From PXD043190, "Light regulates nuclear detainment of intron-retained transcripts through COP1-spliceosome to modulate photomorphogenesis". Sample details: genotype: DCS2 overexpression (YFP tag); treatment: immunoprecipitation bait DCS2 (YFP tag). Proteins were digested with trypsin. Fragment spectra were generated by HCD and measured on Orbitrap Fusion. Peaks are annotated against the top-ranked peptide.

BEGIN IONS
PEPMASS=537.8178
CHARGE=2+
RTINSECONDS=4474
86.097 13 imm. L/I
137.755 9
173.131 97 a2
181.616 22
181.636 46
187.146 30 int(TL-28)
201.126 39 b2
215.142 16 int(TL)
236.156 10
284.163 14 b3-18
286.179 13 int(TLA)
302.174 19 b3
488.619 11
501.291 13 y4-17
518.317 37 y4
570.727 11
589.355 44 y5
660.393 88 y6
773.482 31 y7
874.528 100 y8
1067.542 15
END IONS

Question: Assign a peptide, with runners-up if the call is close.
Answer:
#1 TVTLAAPVFR, 99%